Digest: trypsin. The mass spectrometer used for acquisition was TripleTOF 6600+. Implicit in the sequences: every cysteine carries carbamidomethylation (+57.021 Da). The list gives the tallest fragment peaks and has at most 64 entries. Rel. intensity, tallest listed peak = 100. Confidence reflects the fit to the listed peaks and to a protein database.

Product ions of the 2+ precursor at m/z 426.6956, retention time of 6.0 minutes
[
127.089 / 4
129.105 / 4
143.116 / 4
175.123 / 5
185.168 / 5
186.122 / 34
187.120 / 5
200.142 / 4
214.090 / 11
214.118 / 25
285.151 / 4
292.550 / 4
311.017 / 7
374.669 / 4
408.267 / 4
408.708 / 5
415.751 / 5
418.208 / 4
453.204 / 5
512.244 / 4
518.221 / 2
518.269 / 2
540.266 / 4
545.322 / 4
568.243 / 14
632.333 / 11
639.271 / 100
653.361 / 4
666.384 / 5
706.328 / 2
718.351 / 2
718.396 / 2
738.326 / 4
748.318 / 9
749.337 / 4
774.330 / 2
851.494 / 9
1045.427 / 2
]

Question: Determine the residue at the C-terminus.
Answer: Arginine, R.

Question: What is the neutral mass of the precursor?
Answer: 851.377 Da, found by subtracting 1.00728 from the m/z and multiplying the difference by 2.

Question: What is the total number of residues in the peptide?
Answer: Residues: 7.

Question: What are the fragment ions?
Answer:
- y3 +YDR, 453.204
- y4 +D, 568.243
- y5 +A, 639.271
- b2 +NV, 214.118
- b3 +A, 285.151
- a2, 186.122

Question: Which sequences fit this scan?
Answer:
1. NVADYDR: 0.95

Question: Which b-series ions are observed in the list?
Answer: b2 and b3.

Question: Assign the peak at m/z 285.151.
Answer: The ion observed at m/z 285.151 is b3. It represents the first 3 residues (NVA), charge 1+.

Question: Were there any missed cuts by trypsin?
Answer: Missed cleavages: none.